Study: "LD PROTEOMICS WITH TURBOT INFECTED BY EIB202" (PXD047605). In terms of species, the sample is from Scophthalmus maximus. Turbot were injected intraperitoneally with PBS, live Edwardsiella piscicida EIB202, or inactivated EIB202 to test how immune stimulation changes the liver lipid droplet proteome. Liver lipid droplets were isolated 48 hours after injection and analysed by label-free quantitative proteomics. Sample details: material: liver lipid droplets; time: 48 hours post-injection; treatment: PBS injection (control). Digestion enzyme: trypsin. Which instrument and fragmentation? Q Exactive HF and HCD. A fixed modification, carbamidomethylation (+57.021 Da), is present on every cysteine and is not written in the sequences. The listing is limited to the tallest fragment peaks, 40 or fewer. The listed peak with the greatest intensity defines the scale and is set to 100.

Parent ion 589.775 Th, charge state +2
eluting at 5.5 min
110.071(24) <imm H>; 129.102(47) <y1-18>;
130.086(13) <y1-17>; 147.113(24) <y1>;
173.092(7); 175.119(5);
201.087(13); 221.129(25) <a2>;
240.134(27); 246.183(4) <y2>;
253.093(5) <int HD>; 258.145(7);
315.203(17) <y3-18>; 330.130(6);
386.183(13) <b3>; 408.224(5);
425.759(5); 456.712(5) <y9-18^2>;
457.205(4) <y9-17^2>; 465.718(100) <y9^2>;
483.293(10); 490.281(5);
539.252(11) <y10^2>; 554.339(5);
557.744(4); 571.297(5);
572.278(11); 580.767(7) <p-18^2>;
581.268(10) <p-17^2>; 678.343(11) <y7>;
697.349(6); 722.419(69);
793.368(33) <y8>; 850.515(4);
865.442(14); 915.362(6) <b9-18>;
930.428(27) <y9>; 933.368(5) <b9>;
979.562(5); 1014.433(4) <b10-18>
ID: TFHDNSSGSVK
Estimated probability: 99%
Molecular formula: C49H75N15O19 | Measured neutral mass: 1177.535 Da
Likely also present: AEEKPAAPAPAK (2+, m/z 590.32): 201.087 is b2; 330.130 is b3; 483.293 is y5; 697.349 is b7; 722.419 is y8; 850.515 is y9; 865.442 is b9; 979.562 is y10